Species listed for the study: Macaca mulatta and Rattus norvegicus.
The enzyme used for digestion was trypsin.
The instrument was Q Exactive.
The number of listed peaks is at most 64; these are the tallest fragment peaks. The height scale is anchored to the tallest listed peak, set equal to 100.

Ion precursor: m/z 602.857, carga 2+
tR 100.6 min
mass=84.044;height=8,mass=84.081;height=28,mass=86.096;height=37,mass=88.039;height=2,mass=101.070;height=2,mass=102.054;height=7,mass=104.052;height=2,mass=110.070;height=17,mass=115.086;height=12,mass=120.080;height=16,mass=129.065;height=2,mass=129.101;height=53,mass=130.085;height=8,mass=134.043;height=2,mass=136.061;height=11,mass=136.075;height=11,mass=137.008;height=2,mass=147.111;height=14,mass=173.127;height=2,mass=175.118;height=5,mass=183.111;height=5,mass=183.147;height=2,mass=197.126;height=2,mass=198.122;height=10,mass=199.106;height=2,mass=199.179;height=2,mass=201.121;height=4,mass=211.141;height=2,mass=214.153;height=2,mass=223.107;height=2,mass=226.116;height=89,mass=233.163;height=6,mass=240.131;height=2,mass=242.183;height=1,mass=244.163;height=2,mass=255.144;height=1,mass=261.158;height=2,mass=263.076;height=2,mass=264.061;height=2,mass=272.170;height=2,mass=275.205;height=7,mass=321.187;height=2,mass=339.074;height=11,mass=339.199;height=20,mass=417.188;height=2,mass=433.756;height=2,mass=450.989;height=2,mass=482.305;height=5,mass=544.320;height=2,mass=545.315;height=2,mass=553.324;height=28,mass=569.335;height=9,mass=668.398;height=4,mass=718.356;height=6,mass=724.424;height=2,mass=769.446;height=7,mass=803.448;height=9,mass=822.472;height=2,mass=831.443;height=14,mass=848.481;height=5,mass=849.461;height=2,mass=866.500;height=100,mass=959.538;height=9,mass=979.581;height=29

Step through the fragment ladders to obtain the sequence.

A precursor at m/z 602.857 with charge 2+ means a neutral mass of 1203.699 Da.

The y series goes from the C-terminus, and its starting value is water plus a proton (19.018):
y1 175.118: +156.100 = R
y2 272.170: +97.052 = P
y4 482.305: +210.135 = a gap that may be L/I + P (this step gives no order)
y5 569.335: +87.030 = S
y6 668.398: +99.063 = V
y7 769.446: +101.048 = T
y8 866.500: +97.054 = P
y9 979.581: +113.081 = L/I
MH+ - last y ion: 225.13 = a gap that may be P + Q (this step gives no order)

b ladder from the N-terminus, baseline proton = 1.007:
b2 226.116: +225.109 = a gap that may be P + Q (this step gives no order)
b3 339.199: +113.083 = L/I

These singly charged ions give only part of the sequence: [225.109 Da]LPTVS[210.135 Da]PR. I and L are not distinguished.

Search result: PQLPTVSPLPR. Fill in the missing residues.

225.109 = PQ (calculated 225.111)
210.135 = PL (calculated 210.137)
Whole peptide: calculated 1203.698 Da, measured 1203.699.

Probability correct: 0.99
Peak identities: 866.500 (y8+) | 226.116 (b2+) | 86.096 (imm(L/I)) | 979.581 (y9+) | 339.199 (b3+) | 198.122 (a2+) | 569.335 (y5+) | 84.044 (imm(Q-NH3)) | 769.446 (y7+) | 482.305 (y4+) | 848.481 (y8-H2O+) | 175.118 (y1+) | 183.111 (int. TV-H2O) | 668.398 (y6+) | 201.121 (int. TV) | 173.127 (int. TV-CO) | 199.106 (int. PT) | 101.070 (imm(Q)) | 321.187 (b3-H2O+) | 211.141 (int. LP) | 183.147 (int. LP-CO) | 545.315 (y10-H2O++) | 272.170 (y2+) | 433.756 (y8++) | 255.144 (y2-NH3+)